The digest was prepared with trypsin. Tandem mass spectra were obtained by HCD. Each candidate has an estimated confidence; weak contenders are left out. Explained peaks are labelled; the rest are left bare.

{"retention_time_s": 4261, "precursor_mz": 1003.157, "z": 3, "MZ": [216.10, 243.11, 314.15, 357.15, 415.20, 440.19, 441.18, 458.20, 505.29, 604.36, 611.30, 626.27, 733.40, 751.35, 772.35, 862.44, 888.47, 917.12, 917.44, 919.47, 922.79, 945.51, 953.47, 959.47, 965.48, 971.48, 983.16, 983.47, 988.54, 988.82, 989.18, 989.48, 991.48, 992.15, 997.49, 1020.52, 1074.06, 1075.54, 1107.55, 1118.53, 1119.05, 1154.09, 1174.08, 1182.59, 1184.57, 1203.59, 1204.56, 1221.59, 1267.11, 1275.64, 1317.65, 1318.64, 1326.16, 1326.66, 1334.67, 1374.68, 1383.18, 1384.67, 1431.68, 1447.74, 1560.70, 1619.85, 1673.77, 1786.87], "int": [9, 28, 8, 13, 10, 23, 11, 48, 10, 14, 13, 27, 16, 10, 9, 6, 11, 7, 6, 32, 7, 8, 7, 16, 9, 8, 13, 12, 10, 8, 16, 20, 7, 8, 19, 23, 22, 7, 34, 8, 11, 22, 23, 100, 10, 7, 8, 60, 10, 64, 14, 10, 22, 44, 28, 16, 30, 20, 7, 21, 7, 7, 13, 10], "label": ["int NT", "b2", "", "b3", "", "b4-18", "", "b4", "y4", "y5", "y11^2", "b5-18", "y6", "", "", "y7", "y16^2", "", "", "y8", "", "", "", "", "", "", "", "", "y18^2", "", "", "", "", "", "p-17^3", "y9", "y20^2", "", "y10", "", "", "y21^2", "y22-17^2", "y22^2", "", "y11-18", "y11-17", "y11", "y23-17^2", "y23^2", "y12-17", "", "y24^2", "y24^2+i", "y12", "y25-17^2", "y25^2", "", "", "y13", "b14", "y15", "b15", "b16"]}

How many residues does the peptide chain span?
27 residues.

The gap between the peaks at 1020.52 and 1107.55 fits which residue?
The gap comes to 87.03. The residue that fits is serine (S), residue mass 87.03.

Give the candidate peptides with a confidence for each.
[+43.0058]-AQNTWGC[+57.0215]GNSLRTALINSTGEEVAMRK
Match probability: 0.99